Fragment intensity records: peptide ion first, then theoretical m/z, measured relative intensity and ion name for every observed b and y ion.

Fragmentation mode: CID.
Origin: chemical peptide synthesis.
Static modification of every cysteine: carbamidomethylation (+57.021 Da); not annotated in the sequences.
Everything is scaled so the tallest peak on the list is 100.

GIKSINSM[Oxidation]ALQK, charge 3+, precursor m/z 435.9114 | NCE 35
147.113 16 y1
171.113 11 b2
230.150 1 y4++
250.166 1 b5++
275.171 5 y2
299.208 18 b3
303.668 11 y5++
307.187 12 b6++
347.184 25 y6++
350.703 20 b7++
386.240 9 b4
388.255 27 y3
404.205 26 y7++
424.221 100 b8++
459.293 25 y4
459.739 7 b9++
499.324 15 b5
504.263 17 y9++
516.281 16 b10++
568.311 78 y10++
580.311 27 b11++
606.328 7 y5
613.367 19 b6
624.853 7 y11++
693.360 13 y6
700.399 7 b7
918.471 1 b9
1031.555 2 b10

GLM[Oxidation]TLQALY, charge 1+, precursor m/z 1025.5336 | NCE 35
494.261 2 y4
532.280 4 b5
660.339 4 b6
731.376 26 b7
844.460 100 b8
855.428 1 y7

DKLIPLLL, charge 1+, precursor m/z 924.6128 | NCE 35
357.213 5 b3
455.323 96 y4
470.297 41 b4
567.350 9 b5
568.407 11 y5
680.434 27 b6
681.491 2 y6
793.518 100 b7
809.586 7 y7

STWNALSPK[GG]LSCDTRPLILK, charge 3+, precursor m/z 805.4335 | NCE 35
260.197 2 y2
370.263 1 y6++
373.281 2 y3
375.166 2 b3
420.787 6 y7++
489.209 3 b4
550.280 1 b9++
558.316 3 y9++
560.246 12 b5
583.418 3 y5
601.832 5 y10++
606.822 2 b10++
650.338 5 b11++
658.374 6 y11++
673.330 6 b6
730.354 3 b12++
739.519 4 y6
760.362 7 b7
779.443 5 y12++
787.867 21 b13++
827.969 36 y13++
838.391 1 b14++
840.567 7 y7
857.415 3 b8
871.485 100 y14++
916.441 4 b15++
928.027 81 y15++
955.594 2 y8
963.546 52 y16++
1020.567 54 y17++
1021.510 5 b17++
1078.052 6 b18++
1099.553 3 b9
1113.607 6 y18++
1115.624 2 y9
1134.594 5 b19++
1202.656 1 y10
1315.740 1 y11
1574.727 1 b13

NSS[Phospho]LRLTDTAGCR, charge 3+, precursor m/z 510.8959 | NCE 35
175.119 7 y1
202.082 13 b2
232.108 4 y4++
282.632 7 y5++
319.637 4 b5++
335.150 6 y2
340.145 4 y6++
369.081 22 b3
376.179 6 b6++
390.669 4 y7++
392.171 100 y3
426.702 15 b7++
447.211 7 y8++
463.208 48 y4
482.165 15 b4
484.216 31 b8++
525.261 31 y9++
534.740 28 b9++
564.256 30 y5
570.258 24 b10++
581.803 28 y10++
598.769 2 b11++
638.266 7 b5
665.303 61 y11++
678.784 4 b12++
679.283 26 y6
708.819 22 y12++
751.350 6 b6
780.331 9 y7
852.398 4 b7
893.415 4 y8
967.424 4 b8

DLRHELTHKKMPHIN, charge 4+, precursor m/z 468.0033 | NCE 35
229.118 4 b2
246.145 4 y2
261.643 5 b4++
326.164 8 b5++
369.203 2 y9+++
370.200 4 y6++
382.706 4 b6++
383.204 5 y3
385.219 3 b3
406.897 9 y10+++
420.239 16 b10+++
433.230 3 b7++
434.247 4 y7++
449.912 8 y11+++
480.257 7 y4
495.598 3 y12+++
496.270 2 b12+++
501.759 3 b8++
502.777 5 y8++
522.278 9 b4
541.956 100 b13+++
547.632 13 y13+++
553.300 7 y9++
565.807 8 b9++
579.651 33 b14+++
585.326 6 y14+++
609.842 7 y10++
611.297 7 y5
629.854 2 b10++
651.321 3 b5
674.364 3 y11++
739.392 4 y6
764.405 1 b6
865.453 2 b7

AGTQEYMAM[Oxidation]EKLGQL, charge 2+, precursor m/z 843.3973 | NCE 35
260.160 2 y2
317.182 4 y3
358.172 1 b4
430.266 6 y4
453.242 2 y8++
487.215 8 b5
558.361 20 y5
650.278 10 b6
664.815 1 y11++
685.310 12 b12++
687.404 24 y6
713.821 10 b13++
728.844 11 y12++
777.850 100 b14++
779.368 19 y13++
781.319 21 b7
807.879 5 y14++
834.439 44 y7
852.356 5 b8
905.476 44 y8
999.391 16 b9
1036.517 32 y9
1128.434 17 b10
1199.580 32 y10
1256.529 19 b11
1328.622 10 y11
1369.613 29 b12
1426.634 13 b13

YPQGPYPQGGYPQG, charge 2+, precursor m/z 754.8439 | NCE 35
301.151 42 y3
389.182 1 b3
464.214 3 y4
578.257 5 y6
706.315 13 y7
803.368 11 y8
931.431 6 b8
966.432 3 y9
988.452 2 b9
1045.474 4 b10
1120.506 2 y11
1208.537 100 b11

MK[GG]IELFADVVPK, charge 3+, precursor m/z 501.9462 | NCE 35
147.113 1 y1
187.596 3 b2++
244.166 29 y2
279.168 1 y5++
308.660 2 b4++
314.687 20 y6++
343.234 23 y3
365.202 18 b5++
374.186 4 b2
388.221 76 y7++
438.736 100 b6++
442.302 19 y4
444.763 26 y8++
474.255 50 b7++
487.270 11 b3
531.768 20 b8++
557.329 60 y5
565.826 4 y10++
581.302 22 b9++
616.312 17 b4
628.366 95 y6
630.836 46 b10++
679.363 6 b11++
686.895 2 y11++
729.396 48 b5
775.435 25 y7
876.465 13 b6
888.519 3 y8
1062.529 2 b8

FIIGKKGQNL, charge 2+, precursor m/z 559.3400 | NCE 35
246.145 3 y2
261.160 31 b2
372.722 6 y7++
374.244 5 b3
429.264 100 y8++
431.225 3 y4
436.771 1 b8++
485.806 14 y9++
493.793 12 b9++
687.455 10 b6
744.477 51 b7
857.520 63 y8
872.535 6 b8
986.578 1 b9